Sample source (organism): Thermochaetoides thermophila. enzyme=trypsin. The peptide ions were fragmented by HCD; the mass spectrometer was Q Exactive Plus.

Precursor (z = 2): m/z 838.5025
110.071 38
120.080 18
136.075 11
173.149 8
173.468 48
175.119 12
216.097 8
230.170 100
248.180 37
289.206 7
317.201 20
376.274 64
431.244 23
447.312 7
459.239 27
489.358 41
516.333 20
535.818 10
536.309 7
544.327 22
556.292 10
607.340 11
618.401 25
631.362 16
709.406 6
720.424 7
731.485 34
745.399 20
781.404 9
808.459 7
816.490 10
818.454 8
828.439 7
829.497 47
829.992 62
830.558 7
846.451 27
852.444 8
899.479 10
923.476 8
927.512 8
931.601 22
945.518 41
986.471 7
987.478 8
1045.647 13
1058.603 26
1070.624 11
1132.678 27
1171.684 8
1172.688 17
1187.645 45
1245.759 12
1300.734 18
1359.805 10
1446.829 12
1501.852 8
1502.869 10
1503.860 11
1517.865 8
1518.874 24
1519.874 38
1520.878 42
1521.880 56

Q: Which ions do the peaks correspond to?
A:
whole tag 230.170
y1 376.274
p-NH3^2+ 829.992
p-H2O^2+ 829.497
b9 1187.645
b7 945.518
y2 489.358
y4 731.485
b6 846.451
y8 1132.678
b8 1058.603
y3 618.401
b2 431.244
y6 931.601
b3 544.327
b5 745.399
a3 516.333
b1 317.201
b10 1300.734
b4 631.362
y7 1045.647
y9 1245.759
y10 1359.805
b7-H2O 927.512
int NT 216.097
a6 818.454
y5 830.558
b6-H2O 828.439
a1 289.206

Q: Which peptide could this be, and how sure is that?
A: (+229.16)-SNLSNTVLELK(+229.16)
Confidence in the match: very high, 99%

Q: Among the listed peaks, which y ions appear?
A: y1, y2, y3, y4, y5, y6, y7, y8, y9 and y10.

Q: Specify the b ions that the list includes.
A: b1, b2, b3, b4, b5, b6, b7, b8, b9 and b10.

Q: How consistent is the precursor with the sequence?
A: The expected m/z is 838.5034, making the error -1.0 ppm.

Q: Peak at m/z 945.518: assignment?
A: The peak at m/z 945.518 is b7: the first 7 residues (SNLSNTV), charge 1+.